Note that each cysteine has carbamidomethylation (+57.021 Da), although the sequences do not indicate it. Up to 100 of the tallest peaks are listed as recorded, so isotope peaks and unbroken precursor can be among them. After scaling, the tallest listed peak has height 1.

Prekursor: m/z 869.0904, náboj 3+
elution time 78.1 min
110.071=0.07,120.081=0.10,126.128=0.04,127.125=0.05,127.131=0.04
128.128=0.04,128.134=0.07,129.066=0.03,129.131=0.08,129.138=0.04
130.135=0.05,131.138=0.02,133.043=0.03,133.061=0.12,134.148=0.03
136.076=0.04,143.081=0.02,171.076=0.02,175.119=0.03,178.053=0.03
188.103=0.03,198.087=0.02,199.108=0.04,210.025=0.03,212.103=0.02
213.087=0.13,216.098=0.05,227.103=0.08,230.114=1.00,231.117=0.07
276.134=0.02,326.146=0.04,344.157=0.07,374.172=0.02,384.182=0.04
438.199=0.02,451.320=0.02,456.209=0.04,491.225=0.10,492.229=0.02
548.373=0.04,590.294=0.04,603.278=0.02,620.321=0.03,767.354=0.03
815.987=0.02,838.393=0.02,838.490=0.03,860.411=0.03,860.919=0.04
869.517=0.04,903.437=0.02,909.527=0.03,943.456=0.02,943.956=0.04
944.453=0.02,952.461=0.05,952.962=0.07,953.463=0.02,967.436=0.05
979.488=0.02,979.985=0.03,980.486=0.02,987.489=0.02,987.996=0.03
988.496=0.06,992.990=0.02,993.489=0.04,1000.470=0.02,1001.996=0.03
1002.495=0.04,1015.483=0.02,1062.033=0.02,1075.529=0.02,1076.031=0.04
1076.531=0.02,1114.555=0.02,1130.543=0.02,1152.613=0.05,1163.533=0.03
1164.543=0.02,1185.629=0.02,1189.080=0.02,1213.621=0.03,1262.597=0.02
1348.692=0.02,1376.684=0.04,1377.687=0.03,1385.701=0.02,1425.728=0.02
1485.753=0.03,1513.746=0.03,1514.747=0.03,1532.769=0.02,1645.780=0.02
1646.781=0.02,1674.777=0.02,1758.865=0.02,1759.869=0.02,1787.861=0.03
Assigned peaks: 133.061 y1; 230.114 y2; 456.209 y4; 603.278 y5; 216.098 b2; 344.157 b3; 491.225 b4; 590.294 b5; 1000.470 b8; 1163.533 b9; 1262.597 b10; 860.411 b14 2+; 952.461 b16 2+; 1001.996 b17 2+; 1075.529 b18 2+; 212.103 y2-H2O; 213.087 y2-NH3; 438.199 y4-H2O; 198.087 b2-H2O; 326.146 b3-H2O; 943.456 b16-H2O 2+; 943.956 b16-NH3 2+; 992.990 b17-H2O 2+; 993.489 b17-NH3 2+; 188.103 a2; 199.108 internal PE-CO; 227.103 internal PE; 276.134 internal QF; 374.172 internal FPE; 110.071 immonium H; 120.081 immonium F; 133.043 immonium C(cam); 136.076 immonium Y; 231.117 y2 iso1; 492.229 b4 iso1; 860.919 b14 2+ iso1; 944.453 b16-NH3 2+ iso1; 952.962 b16 2+ iso1; 953.463 b16 2+ iso2; 1002.495 b17 2+ iso1; 1076.031 b18 2+ iso1; 1076.531 b18 2+ iso2; 1164.543 b9 iso1
Candidate peptides:
* NTQFVLCHYVVSRDPSVFPEPN | 99%
Mods: only the fixed ones; Formula: C117H173N31O35S; Matched intensity: 62%; Bonds covered: 13 of 21; Source protein: Sterol 26-hydroxylase, mitochondrial (Cyp27a1, Q9DBG1); Residues: 424-445; Organism: Mus musculus

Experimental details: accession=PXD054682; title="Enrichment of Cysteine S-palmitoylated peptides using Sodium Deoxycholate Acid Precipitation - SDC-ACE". Species in the dataset: Acyrthosiphon pisum and Mus musculus. Experimental condition: material: tissue membrane protein fraction (pooled TMT mix of six tissues); tmt channels: kidney, heart, brain, liver, brown adipose tissue, white adipose tissue (2 replicates each), tissue mixture; extract: SDC-ACE enriched de-palmitoylated peptides; method: TMTpro labelling, high pH RP fractionation, Orbitrap Exploris 480, HCD; fraction: high pH fraction 01. The digestion used trypsin. Frag. method: HCD.